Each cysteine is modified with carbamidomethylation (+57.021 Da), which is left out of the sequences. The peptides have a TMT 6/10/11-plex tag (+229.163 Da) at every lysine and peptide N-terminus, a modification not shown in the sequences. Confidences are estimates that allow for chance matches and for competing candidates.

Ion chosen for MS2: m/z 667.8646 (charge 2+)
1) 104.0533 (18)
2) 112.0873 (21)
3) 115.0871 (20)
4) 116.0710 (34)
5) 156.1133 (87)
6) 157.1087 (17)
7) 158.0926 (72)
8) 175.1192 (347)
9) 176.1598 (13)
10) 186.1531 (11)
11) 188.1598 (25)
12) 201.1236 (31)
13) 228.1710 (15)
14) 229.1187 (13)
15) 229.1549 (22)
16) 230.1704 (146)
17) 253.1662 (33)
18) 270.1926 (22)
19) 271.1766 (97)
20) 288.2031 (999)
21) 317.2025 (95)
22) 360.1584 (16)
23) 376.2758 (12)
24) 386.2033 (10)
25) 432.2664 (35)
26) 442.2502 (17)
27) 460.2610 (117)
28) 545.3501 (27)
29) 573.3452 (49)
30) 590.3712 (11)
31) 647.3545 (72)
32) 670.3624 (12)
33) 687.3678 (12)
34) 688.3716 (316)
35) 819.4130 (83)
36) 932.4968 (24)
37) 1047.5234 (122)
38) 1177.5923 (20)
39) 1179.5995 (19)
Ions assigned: y1 +R (175.1192); y2 +I (288.2031); y5 +MLD (647.3545); b1 +S (317.2025); b2 +E[Methyl] (460.2610); b3 +L (573.3452); b4 +D (688.3716); b5 +M (819.4130); b6 +L (932.4968); b7 +D (1047.5234); y1-18 (157.1087); y1-17 (158.0926); y2-18 (270.1926); y2-17 (271.1766); y3-17 (386.2033); b2-18 (442.2502); b4-18 (670.3624); a2 (432.2664); a3 (545.3501); int LD-28 (201.1236); int LD (229.1187); int LDM (360.1584); Imm-M (104.0533); Imm-R-17 (112.0873); intact tag (230.1704)
Proposed sequence: SE[Methyl]LDMLDIR, high
Modifications: methylation on E2
Formula: C54[13C]4H100N13[15N]O19S
Theoretical neutral mass: 1333.7114 Da
Backbone bonds with an ion: 8 of 8
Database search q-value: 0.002
Measured neutral mass: 1333.715 Da
Stretches of unproven order: none

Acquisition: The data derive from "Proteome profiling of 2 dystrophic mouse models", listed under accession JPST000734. Derived from Mus musculus. The digesting enzyme was trypsin. Fragmentation was carried out by HCD, with Q Exactive as the instrument.